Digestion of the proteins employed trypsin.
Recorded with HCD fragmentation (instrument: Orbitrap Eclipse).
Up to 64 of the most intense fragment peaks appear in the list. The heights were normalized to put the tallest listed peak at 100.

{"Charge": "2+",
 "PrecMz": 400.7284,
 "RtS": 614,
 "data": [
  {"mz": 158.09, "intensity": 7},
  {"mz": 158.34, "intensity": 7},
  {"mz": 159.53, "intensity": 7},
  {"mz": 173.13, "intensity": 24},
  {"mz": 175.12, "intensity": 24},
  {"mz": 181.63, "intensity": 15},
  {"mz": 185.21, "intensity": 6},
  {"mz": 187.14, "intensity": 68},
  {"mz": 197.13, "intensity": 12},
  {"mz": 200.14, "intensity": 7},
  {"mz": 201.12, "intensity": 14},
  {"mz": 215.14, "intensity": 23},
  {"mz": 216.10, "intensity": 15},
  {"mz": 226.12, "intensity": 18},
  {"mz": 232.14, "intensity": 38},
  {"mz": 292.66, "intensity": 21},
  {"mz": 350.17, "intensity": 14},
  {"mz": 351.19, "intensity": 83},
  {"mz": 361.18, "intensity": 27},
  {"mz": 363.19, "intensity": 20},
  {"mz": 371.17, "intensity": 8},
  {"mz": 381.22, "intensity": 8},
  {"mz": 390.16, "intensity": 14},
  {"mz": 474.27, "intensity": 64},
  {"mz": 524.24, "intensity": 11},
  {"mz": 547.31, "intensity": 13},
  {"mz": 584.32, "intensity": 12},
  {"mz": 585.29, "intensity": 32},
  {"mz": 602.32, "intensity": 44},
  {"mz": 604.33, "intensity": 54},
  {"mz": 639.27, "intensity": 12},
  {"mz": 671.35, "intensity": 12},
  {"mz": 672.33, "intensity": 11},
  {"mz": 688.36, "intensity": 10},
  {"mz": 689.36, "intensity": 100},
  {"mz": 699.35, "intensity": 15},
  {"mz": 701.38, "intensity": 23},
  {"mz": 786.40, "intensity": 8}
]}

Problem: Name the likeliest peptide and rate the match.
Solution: VPGAISEK
Posterior probability: 95%

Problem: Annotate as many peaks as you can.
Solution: b2 = 197.13 | internal PGA = 226.12 | y7++ = 351.19 | y3 = 363.19 | y5 = 547.31 | y6 = 604.33 | y7 = 701.38

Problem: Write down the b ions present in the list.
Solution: b2.

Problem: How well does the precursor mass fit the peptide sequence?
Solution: A theoretical m/z of 400.7293 puts the error at -2.1 ppm.

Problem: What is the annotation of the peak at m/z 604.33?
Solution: m/z 604.33 is labelled y6, which refers to the last 6 residues (GAISEK), charge 1+.

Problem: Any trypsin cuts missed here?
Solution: No missed cleavages.